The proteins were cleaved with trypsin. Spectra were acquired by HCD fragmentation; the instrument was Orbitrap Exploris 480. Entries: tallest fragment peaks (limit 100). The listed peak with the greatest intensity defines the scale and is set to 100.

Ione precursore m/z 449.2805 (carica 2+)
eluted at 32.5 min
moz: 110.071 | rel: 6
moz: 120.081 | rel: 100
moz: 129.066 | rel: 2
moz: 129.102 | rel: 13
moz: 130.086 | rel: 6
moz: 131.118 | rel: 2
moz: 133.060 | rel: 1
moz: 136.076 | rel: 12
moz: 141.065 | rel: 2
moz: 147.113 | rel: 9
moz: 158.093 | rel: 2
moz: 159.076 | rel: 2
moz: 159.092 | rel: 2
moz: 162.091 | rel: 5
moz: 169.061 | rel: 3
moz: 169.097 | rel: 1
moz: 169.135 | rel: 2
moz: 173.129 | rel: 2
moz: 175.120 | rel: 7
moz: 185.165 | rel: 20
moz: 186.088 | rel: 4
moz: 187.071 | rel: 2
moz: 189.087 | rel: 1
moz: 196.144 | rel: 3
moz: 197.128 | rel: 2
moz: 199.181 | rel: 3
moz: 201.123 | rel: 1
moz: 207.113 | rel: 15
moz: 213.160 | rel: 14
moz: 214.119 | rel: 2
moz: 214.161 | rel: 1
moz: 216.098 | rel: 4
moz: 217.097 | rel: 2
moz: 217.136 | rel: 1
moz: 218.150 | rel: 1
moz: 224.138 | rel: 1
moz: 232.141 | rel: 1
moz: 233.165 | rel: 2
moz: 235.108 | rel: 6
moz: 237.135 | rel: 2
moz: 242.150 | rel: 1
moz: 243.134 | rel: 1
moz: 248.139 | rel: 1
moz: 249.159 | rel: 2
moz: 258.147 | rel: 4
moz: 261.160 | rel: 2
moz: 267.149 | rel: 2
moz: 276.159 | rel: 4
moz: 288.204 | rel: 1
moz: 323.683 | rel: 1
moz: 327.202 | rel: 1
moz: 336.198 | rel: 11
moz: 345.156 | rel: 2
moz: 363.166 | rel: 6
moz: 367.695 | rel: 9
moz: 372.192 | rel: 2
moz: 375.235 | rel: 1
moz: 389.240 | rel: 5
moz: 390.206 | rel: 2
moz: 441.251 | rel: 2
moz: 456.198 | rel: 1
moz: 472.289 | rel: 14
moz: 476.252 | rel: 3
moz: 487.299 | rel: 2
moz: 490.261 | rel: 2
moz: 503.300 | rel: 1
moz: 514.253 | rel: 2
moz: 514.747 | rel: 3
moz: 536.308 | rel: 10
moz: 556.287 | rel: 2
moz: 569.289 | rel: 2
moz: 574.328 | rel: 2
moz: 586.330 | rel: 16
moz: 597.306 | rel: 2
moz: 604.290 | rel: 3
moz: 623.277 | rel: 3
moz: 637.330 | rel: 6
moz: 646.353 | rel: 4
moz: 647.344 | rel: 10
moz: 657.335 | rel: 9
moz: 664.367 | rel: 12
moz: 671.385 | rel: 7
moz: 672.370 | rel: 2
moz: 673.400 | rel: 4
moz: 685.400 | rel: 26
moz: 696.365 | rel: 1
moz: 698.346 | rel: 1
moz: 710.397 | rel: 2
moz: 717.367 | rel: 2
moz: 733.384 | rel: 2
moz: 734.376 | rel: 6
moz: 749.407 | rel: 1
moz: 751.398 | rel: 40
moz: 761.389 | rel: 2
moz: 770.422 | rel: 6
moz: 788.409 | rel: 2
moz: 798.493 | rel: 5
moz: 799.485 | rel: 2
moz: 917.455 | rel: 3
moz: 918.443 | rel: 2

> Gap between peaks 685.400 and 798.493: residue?
Here the gap is 113.093, a match for leucine or isoleucine (L/I) with its residue mass of 113.084.

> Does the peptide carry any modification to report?
None to report.

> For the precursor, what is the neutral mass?
Multiplying (m/z − 1.00728) by 2 gives a neutral mass of 896.546 Da.

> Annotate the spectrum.
175.120: y1 | 288.204: y2 | 375.235: y3 | 472.289: y4 | 586.330: y5 | 685.400: y6 | 798.493: y7 | 213.160: b2 | 158.093: y1-NH3 | 185.165: a2 | 214.161: b2 isotope

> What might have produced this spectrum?
VLVNPSLR - 99%